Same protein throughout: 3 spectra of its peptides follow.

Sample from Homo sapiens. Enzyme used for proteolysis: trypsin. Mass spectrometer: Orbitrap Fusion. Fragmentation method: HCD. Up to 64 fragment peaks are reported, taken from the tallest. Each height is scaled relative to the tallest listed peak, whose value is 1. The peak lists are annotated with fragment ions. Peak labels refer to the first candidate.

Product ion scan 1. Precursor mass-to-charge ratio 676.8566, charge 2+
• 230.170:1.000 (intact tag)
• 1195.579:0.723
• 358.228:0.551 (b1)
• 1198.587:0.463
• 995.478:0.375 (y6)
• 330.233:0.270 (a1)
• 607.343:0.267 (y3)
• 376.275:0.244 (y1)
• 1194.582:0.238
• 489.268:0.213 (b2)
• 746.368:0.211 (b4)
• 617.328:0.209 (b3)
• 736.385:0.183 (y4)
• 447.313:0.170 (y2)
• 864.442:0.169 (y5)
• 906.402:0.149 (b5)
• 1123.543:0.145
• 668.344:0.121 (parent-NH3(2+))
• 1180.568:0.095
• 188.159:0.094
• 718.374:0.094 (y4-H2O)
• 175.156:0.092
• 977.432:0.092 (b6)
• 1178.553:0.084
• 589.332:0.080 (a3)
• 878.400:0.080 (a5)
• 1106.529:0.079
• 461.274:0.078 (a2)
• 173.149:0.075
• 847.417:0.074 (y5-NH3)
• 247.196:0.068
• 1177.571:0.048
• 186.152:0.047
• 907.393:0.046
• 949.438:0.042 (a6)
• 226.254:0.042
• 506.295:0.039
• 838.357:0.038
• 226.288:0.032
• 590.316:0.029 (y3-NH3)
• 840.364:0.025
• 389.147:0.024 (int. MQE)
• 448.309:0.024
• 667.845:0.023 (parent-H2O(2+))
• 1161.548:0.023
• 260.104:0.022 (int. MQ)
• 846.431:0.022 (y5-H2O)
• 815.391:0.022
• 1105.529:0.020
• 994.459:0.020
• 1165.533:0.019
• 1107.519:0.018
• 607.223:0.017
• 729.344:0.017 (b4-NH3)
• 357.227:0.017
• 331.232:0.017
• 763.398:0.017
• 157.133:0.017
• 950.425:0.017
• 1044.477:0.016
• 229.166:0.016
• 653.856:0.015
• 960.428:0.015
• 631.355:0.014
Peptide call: [+229.1629]-QMQEC[+57.0215]AK[+229.1629] (very strong)

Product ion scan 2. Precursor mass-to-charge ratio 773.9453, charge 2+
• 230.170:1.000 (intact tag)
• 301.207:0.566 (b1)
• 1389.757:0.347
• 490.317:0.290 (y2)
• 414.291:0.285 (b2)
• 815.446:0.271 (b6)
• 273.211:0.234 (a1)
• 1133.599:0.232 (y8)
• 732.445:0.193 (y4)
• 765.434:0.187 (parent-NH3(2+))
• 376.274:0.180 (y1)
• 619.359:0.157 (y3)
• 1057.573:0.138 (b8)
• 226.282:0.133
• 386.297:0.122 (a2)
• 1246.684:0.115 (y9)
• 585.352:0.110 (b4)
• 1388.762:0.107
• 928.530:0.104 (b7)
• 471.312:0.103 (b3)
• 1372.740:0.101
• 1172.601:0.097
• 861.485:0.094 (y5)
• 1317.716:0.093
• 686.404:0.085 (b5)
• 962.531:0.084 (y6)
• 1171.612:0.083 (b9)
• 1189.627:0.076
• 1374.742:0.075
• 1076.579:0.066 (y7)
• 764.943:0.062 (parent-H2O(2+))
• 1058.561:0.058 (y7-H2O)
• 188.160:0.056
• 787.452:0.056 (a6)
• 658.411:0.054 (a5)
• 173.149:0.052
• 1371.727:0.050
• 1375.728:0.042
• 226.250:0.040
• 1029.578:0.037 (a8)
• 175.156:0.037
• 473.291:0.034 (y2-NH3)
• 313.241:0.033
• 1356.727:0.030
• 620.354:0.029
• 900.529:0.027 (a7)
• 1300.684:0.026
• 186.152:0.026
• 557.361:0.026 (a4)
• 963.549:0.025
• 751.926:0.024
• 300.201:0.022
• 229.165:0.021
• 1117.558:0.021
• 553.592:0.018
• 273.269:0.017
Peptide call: [+229.1629]-AIGNTELENK[+229.1629] (very strong)

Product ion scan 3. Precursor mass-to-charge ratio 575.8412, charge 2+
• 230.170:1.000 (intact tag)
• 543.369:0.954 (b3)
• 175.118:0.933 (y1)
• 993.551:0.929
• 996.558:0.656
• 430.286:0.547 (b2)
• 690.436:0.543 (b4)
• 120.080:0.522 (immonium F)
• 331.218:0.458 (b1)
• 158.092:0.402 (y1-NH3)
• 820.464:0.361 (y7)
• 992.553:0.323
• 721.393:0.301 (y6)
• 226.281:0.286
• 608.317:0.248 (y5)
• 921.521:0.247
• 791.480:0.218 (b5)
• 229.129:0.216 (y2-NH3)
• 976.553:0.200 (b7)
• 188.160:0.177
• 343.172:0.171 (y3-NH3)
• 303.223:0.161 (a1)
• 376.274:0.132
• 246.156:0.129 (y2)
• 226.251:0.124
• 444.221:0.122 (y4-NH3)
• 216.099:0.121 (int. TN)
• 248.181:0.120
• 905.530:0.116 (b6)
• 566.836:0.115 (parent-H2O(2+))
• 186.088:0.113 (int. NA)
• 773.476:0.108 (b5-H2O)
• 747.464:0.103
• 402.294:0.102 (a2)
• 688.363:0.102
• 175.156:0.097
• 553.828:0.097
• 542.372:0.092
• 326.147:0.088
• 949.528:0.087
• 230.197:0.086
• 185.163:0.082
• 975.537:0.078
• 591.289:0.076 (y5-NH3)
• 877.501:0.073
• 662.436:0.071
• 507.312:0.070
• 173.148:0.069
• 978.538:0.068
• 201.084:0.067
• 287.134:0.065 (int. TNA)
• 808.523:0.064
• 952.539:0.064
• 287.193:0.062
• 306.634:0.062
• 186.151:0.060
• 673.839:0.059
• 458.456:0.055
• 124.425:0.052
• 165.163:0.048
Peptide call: [+229.1629]-TVLFTNAR (very strong)

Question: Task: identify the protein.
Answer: Exosome RNA helicase MTR4 (MTREX, P42285).

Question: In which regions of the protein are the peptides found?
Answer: TVLFTNAR (495-502), QMQECAK (934-940), AIGNTELENK (1013-1022).

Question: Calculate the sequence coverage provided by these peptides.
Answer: In residues: 25 of 1042, or 2%.